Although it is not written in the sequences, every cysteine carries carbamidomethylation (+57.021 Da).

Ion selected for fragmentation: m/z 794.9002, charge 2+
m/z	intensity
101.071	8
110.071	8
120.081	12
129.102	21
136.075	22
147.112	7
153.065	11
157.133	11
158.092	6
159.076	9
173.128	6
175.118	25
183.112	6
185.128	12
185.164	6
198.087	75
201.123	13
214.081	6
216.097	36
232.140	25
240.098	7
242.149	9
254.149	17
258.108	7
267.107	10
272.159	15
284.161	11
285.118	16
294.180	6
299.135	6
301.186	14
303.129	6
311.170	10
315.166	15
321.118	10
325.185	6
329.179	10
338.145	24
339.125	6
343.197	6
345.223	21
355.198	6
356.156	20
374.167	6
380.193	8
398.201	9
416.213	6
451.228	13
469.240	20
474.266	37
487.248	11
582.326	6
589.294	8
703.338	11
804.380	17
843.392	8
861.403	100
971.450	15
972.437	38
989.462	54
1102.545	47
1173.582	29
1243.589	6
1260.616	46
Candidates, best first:
  GSALSALQGTNDEIGR [0.99]
Mods: none
Explained intensity: 74%
Measured neutral mass: 1587.786 Da
Fragment matches: 101.071 (immonium Q); 157.133 (int. AL-CO); 158.092 (y1-NH3); 159.076 (int. SA); 173.128 (int. LS-CO); 175.118 (y1); 183.112 (int. LS-H2O); 185.128 (int. AL); 198.087 (b3-H2O); 201.123 (int. LS); 216.097 (b3); 232.140 (y2); 242.149 (int. LQ); 254.149 (int. SAL-H2O); 272.159 (int. SAL); 301.186 (a4); 311.170 (b4-H2O); 329.179 (b4); 343.197 (int. ALSA); 345.223 (y3); 398.201 (b5-H2O); 416.213 (b5); 469.240 (b6-H2O); 474.266 (y4); 487.248 (b6); 582.326 (b7-H2O); 589.294 (y5); 703.338 (y6); 804.380 (y7); 843.392 (y8-H2O); 861.403 (y8); 971.450 (y9-H2O); 972.437 (y9-NH3); 989.462 (y9); 1102.545 (y10); 1173.582 (y11); 1243.589 (y12-NH3); 1260.616 (y12)

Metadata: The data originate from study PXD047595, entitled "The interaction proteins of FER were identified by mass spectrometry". The biological source of the sample is Arabidopsis thaliana. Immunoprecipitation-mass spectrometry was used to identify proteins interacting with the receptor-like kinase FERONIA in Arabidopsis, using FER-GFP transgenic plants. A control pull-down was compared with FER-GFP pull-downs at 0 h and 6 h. The proteins underwent trypsin digestion. The spectra come from Q Exactive Plus, and fragmentation was by HCD.